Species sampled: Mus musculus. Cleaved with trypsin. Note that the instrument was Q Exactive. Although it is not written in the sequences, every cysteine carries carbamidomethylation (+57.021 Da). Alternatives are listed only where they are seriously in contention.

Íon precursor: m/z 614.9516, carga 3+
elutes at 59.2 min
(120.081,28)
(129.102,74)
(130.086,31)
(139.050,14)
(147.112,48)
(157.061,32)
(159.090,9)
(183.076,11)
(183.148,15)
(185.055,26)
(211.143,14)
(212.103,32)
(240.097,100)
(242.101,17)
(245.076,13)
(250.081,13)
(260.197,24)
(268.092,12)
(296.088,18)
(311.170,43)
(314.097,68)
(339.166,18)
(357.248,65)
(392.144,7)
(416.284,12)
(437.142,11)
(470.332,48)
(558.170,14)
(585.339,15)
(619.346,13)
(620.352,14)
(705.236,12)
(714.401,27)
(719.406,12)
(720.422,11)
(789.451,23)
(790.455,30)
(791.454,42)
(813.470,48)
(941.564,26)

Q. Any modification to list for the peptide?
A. Yes, the peptide bears phosphorylation on S1.

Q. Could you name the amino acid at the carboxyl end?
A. K = lysine.

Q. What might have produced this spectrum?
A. S(ph)DEEDFVKVEDLPLK, very strong, 99%

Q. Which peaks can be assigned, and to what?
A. y1-H2O+ (129.102) | b3-H3PO4+ (314.097) | y3+ (357.248) | y1+ (147.112) | y4+ (470.332) | y7+ (813.470) | y1-NH3+ (130.086) | Imm-F (120.081) | y6+ (714.401) | b2-H3PO4+ (185.055) | y8+ (941.564) | y2+ (260.197) | internal-LP-CO (183.148) | b5-H3PO4+ (558.170) | internal-LP (211.143) | internal-DE (245.076) | b6-H3PO4+ (705.236) | internal-EDF (392.144)

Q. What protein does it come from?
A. Pericentriolar material 1 protein (Pcm1, Q9R0L6), residues 1959 to 1973.